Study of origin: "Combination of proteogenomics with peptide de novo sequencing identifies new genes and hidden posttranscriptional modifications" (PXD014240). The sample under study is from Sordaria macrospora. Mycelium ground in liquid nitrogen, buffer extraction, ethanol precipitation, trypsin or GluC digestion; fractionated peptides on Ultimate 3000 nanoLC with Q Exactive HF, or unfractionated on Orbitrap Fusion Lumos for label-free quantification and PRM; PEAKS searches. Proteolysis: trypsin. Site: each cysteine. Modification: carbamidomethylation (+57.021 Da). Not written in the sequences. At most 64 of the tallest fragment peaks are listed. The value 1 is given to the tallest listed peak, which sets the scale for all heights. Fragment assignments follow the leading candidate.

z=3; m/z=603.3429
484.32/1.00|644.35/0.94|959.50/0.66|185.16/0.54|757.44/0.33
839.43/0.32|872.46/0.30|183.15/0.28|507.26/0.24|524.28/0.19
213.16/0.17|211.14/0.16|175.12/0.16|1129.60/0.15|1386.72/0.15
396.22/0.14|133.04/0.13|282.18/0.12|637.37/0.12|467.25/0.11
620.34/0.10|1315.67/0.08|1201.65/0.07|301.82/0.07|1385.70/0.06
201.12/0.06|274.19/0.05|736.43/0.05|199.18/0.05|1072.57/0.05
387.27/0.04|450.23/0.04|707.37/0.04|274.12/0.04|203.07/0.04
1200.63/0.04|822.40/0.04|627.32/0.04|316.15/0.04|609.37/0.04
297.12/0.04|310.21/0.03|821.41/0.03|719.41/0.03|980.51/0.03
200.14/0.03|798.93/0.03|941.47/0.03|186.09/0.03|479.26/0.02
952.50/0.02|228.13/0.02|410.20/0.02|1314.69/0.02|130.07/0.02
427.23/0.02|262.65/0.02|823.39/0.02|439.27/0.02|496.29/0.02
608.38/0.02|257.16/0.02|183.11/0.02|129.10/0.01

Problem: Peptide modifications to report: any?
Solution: Negative.

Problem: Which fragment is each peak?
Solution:
175.12: y1 +R
274.19: y2 +V
387.27: y3 +I
484.32: y4 +P
644.35: y5 +C
757.44: y6 +I
872.46: y7 +D
959.50: y8 +S
1072.57: y9 +I
1129.60: y10 +G
1200.63: y11 +A
1314.69: y12 +N
213.16: b2 +VI
310.21: b3 +P
608.38: b6 +IAN
736.43: b8 +AG
257.16: y2-17
627.32: y5-17
941.47: y8-18
719.41: b8-17
185.16: a2
183.11: internal IS-18
183.15: internal IP-28
186.09: internal AN
201.12: internal IS
203.07: internal SD
211.14: internal IP
274.12: internal IC
282.18: internal PIA
316.15: internal ISD
396.22: internal PIAN
524.28: internal PIANAG
133.04: C(cam) immonium

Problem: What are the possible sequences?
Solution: VIPIANAGISDICPIVR (99%)

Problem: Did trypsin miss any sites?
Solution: No.

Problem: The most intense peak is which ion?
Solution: m/z 484.32 is identified as y4, representing the last 4 residues (PIVR), charge 1+.

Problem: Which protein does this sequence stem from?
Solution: Uncharacterized protein (SMACR_08401, A0A8S8ZA57), residues 101 to 117.